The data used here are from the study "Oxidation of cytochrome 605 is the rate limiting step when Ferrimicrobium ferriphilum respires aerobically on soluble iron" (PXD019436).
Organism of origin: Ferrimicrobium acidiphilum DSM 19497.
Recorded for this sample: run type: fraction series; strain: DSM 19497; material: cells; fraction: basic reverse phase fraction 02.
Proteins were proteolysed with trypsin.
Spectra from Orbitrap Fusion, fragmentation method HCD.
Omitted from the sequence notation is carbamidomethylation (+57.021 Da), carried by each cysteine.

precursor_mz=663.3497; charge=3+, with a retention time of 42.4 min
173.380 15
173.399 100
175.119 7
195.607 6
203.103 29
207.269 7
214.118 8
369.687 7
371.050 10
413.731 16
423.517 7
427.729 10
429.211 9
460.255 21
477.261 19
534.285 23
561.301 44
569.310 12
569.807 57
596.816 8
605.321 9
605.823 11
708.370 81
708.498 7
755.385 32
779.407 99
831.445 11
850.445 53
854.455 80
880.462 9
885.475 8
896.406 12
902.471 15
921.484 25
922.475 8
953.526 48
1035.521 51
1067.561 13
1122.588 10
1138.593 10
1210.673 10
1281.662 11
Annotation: 175.12 [y1], 460.26 [y4], 561.30 [y5], 708.37 [y6], 779.41 [y7], 850.45 [y8], 921.48 [y9], 1035.52 [y10], 569.31 [b5], 755.39 [b6], 854.46 [b7], 427.73 [b7++], 953.53 [b8], 477.26 [b8++], 1067.56 [b9], 534.29 [b9++], 1138.59 [b10], 569.81 [b10++], 605.32 [b11++], 885.48 [y16-H2O++], 369.69 [b6-NH3++], 596.82 [b11-NH3++], 214.12 [internal VN], 605.82 [b11++ isotope]
Leading candidate: SLRPDWVVNAAAFTAVDR
Confidence: confident, 99%
Competing matches: none
Molecular formula: C89H138N26O26; Theoretical neutral mass: 1987.0276 Da; Precursor error: -0.1 ppm; Intensity explained: 72%; Cleavages seen: 11 of 17; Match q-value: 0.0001; Protein match: dTDP-4-dehydrorhamnose reductase (rfbD, A0A0D8FYH8); Species: Ferrimicrobium acidiphilum; Precursor neutral mass: 1987.027 Da; Order not shown by the fragments: S1-D5, A15-D17